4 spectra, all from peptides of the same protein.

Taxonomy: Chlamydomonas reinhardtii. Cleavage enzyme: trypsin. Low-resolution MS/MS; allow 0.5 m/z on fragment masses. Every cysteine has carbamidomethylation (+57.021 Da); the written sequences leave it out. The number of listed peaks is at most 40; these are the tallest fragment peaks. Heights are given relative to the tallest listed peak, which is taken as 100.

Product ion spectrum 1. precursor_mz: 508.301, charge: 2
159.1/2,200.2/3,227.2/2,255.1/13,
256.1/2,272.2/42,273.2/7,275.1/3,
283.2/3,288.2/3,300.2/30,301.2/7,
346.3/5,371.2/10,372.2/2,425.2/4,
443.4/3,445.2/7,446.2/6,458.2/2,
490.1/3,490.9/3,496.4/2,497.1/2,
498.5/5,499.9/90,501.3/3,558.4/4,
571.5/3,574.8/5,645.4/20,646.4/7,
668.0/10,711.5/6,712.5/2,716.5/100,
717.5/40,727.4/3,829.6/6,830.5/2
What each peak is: 275.1 = y3; 346.3 = y4; 445.2 = y5; 558.4 = y6; 645.4 = y7; 716.5 = y8; 829.6 = y9; 300.2 = b2; 371.2 = b3; 458.2 = b4; 571.5 = b5; 272.2 = a2; 372.2 = b3 M+1; 646.4 = y7 M+1; 717.5 = y8 M+1; 830.5 = y9 M+1
Candidates, best first:
#1 WLASLVAAGK: 0.99

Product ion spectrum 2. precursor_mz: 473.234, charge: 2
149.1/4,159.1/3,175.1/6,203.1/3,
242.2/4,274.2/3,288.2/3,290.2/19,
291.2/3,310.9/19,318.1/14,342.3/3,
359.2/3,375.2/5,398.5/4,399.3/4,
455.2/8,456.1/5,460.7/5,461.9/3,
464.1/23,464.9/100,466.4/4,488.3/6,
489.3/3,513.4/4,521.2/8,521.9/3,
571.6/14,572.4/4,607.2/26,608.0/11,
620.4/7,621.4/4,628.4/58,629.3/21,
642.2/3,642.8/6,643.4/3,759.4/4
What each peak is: 175.1 = y1; 288.2 = y2; 359.2 = y3; 628.4 = y6; 759.4 = y7; 318.1 = b2; 375.2 = b3; 342.3 = y3-NH3; 290.2 = a2; 464.1 = prec-H2O^2; 629.3 = y6 M+1
Candidates, best first:
#1 WMGPDAIR: 0.99

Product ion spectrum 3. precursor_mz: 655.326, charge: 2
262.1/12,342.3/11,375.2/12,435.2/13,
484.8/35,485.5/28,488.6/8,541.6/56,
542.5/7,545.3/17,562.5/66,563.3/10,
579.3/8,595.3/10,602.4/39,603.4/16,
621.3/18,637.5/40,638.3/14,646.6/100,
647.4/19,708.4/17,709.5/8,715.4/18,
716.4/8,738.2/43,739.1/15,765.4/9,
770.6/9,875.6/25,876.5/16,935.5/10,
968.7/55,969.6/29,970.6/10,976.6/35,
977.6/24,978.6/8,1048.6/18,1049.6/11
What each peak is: 262.1 = y2; 375.2 = y3; 545.3 = y5; 602.4 = y6; 715.4 = y7; 875.6 = y8; 976.6 = y9; 562.5 = y10^2; 435.2 = b4; 595.3 = b5; 708.4 = b6; 765.4 = b7; 935.5 = b9; 1048.6 = b10; 646.6 = prec-H2O^2; 603.4 = y6 M+1; 709.5 = b6 M+1; 716.4 = y7 M+1; 876.5 = y8 M+1; 977.6 = y9 M+1; 1049.6 = b10 M+1
Candidates, best first:
#1 DAFTCLGGLIDK: 0.99

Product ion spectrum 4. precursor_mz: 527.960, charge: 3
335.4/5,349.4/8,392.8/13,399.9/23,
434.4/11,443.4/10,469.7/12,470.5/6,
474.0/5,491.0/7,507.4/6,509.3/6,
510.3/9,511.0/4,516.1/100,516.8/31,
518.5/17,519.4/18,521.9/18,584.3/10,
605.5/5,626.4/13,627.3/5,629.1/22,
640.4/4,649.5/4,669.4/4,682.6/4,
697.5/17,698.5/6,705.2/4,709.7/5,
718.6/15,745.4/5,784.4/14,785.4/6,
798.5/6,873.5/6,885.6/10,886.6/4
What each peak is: 626.4 = y5; 784.4 = y7; 392.8 = y7^2; 584.3 = b5; 697.5 = b6; 798.5 = b7; 399.9 = b7^2; 434.4 = b8-H2O^2 or y8-H2O^2; 443.4 = y8^2 or b8^2; 718.6 = b13^2 or y13-H2O^2; 885.6 = b8 or y8; 627.3 = y5 M+1; 698.5 = b6 M+1; 785.4 = y7 M+1
Candidates, best first:
#1 KVVQELTSANFFAK: 0.99

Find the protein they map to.
TOG domain-containing protein (CHLRE_03g149800v5, A0A2K3DVM6).